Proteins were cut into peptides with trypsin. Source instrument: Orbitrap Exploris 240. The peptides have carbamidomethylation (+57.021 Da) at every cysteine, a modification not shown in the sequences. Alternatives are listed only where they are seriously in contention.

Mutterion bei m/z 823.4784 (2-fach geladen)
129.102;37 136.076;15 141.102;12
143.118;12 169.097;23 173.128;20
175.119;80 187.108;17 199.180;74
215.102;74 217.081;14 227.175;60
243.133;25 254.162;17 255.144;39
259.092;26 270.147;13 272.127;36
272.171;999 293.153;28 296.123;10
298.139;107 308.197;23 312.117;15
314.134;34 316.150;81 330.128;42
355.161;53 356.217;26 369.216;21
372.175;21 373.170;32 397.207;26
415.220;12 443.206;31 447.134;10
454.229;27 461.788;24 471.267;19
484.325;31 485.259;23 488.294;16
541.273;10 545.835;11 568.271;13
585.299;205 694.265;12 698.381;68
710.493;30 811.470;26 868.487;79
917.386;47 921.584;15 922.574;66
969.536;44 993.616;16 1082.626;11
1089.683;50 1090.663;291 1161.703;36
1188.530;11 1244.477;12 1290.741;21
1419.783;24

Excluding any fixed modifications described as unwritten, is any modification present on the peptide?
Yes, the peptide is modified: deamidation on N9.

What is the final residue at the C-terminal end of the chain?
Arginine [R].

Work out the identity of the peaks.
175.119 y1 +R, 484.325 y4 +PVL, 710.493 y6 +LL, 922.574 y8 +PN(deam), 461.788 y8^2, 993.616 y9 +A, 1090.663 y10 +P, 545.835 y10^2, 1161.703 y11 +A, 1290.741 y12 +E, 1419.783 y13 +E, 227.175 b2 +II, 356.217 b3 +E, 485.259 b4 +E, 199.180 a2, 298.139 internal-EAP, 312.117 internal-EEA-18, 330.128 internal-EEA, 372.175 internal-IEE, 397.207 internal-APN(deam)L

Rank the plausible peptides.
IIEEAPAPN(deam)LLPVLR
Confidence: 0.98
Not ruled out: n/a